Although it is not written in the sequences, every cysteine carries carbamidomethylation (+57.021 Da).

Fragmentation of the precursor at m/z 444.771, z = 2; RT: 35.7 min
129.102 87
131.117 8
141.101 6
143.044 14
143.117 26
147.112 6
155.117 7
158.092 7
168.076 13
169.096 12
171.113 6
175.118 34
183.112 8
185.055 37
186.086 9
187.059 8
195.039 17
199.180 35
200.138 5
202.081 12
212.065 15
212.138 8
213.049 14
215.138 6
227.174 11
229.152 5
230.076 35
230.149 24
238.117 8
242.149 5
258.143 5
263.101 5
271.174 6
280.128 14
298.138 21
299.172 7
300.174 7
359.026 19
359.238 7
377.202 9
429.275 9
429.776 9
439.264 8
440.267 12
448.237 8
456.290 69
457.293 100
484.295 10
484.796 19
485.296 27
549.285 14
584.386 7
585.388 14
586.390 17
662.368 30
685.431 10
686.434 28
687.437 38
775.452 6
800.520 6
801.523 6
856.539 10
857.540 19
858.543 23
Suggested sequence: LLLTATEK 90%
Mods: none | Share of listed intensity explained: 19% | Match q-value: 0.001 | Species: Mus musculus | Neutral mass: 887.527 Da | Order taken from the database: T6-E7
Matched peaks: 147.112 -> y1 +K | 377.202 -> y3 +TE | 448.237 -> y4 +A | 549.285 -> y5 +T | 662.368 -> y6 +L | 775.452 -> y7 +L | 227.174 -> b2 +LL | 129.102 -> y1-H2O | 258.143 -> y2-H2O | 199.180 -> a2

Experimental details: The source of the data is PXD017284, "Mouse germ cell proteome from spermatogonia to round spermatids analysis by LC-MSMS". The sample was obtained from Mus musculus. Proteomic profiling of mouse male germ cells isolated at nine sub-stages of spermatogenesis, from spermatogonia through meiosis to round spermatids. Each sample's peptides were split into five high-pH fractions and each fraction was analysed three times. enzyme=trypsin. Spectra were acquired by HCD fragmentation; the instrument was Q Exactive HF.